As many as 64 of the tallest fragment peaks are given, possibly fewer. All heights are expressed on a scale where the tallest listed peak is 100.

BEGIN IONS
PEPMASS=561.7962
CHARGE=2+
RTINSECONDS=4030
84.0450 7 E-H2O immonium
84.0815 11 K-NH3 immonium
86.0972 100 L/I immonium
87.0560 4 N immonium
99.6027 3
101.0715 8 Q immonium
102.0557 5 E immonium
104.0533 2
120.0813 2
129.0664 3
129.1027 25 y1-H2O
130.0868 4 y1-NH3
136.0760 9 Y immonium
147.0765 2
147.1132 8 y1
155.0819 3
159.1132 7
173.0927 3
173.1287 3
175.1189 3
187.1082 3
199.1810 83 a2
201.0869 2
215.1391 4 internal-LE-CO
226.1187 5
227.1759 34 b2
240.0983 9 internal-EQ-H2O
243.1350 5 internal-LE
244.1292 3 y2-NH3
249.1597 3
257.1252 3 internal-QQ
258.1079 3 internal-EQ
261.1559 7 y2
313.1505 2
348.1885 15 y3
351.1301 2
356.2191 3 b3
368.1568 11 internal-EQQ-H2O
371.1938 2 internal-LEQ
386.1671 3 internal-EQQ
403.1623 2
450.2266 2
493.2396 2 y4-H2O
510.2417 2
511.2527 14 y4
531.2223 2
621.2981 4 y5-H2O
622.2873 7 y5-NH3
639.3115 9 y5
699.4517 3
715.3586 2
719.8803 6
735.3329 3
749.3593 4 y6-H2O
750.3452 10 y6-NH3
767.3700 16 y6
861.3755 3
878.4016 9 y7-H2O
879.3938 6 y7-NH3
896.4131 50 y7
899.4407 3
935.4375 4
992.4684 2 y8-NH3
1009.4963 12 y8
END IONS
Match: LLEQQYSNK
Match confidence: 99%
Molecular formula: C49H79N13O17 | Backbone bonds with an ion: 8 of 8 | Species: Mus musculus | Neutral mass: 1121.578 Da | Residues whose order the peaks leave open: none

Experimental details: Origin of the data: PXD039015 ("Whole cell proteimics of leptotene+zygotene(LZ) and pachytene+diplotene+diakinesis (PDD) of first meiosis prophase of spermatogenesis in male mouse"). Sample from Mus musculus. Protease used: trypsin. The measurements used Q Exactive Plus as the mass spectrometer and HCD for fragmentation.